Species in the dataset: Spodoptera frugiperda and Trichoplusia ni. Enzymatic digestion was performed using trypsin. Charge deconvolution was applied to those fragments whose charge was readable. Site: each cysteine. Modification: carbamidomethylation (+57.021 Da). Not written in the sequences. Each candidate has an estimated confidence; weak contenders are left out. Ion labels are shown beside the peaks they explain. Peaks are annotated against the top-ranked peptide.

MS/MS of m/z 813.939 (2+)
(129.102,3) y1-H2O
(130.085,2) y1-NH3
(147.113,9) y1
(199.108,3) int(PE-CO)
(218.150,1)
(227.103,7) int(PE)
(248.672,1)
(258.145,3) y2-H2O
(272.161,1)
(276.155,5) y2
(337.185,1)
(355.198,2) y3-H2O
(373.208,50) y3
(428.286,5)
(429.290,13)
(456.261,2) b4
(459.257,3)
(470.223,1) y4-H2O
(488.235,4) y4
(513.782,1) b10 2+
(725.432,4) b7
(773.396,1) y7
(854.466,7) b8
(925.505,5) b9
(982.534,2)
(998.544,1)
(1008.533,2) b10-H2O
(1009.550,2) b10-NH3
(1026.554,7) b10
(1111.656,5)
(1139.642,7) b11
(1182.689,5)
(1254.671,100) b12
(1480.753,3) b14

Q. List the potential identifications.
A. AIRDGVIEATLDPEK [near certain]

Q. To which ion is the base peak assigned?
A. The peak at m/z 1254.671 comes from b12, that is, the first 12 residues (AIRDGVIEATLD), charge 1+.